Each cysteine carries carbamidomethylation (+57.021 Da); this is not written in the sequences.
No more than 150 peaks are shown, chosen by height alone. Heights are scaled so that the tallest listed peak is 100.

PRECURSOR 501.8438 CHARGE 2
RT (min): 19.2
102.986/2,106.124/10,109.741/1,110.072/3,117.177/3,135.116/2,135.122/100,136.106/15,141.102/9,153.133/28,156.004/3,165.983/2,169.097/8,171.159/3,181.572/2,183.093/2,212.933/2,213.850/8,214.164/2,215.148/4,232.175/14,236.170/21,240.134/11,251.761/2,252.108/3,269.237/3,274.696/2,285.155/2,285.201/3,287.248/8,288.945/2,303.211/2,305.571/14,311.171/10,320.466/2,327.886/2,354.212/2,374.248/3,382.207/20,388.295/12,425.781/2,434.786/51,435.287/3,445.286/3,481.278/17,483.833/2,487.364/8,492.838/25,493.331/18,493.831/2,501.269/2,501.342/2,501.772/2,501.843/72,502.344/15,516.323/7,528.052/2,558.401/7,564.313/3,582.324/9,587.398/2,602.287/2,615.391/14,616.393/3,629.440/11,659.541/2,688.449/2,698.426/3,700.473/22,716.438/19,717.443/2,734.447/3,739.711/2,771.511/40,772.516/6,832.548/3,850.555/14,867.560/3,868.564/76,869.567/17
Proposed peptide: K[Label:13C(6)]PAAAAVTK[Label:13C(6)]K[Label:13C(6)]
Probability: 99%
PTMs: a heavy SILAC label on K1, a heavy SILAC label on K9 and a heavy SILAC label on K10
Formula: C26[13C]18H81N13O12
Calculated monoisotopic mass: 1001.6732 Da
Cleavages seen: 9 of 9
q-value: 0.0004
Precursor neutral mass: 1001.673 Da
Order taken from the database: none
Identified fragments: 135.122: y1-H2O; 868.564: y9; 501.843: precursor^2+; 434.786: y9^2+; 771.511: y8; 153.133: y1; 492.838: precursor-H2O^2+; 700.473: y7; 236.170: int. TK[Label:13C(6)]; 382.207: int. PAAAA; 716.438: b8; 493.331: precursor-NH3^2+; 869.567: y9 13C; 481.278: int. PAAAAV; 136.106: y1-NH3; 502.344: precursor^2+ 13C; 615.391: b7; 232.175: b2; 850.555: b9; 388.295: y3; 240.134: int. PAA; 629.440: y6; 311.171: int. PAAA; 141.102: int. PA-CO; 287.248: y2; 169.097: int. PA; 487.364: y4; 558.401: y5; 516.323: b6; 772.516: y8 13C; 215.148: b2-NH3; 285.201: b3-H2O; 435.287: y9^2+ 13C; 832.548: b9-H2O; 374.248: b4; 698.426: b8-H2O; 616.393: b7 13C; 445.286: b5; 269.237: y2-H2O; 285.155: int. AAAA; 493.831: precursor-NH3^2+ 13C; 303.211: b3; 717.443: b8 13C; 425.781: b9^2+; 214.164: b2-H2O; 688.449: a8; 587.398: a7

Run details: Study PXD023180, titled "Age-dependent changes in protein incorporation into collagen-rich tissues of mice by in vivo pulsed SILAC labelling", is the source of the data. The sample material stems from Mus musculus. The enzyme used for digestion was trypsin. The technique used to fragment the peptides was HCD.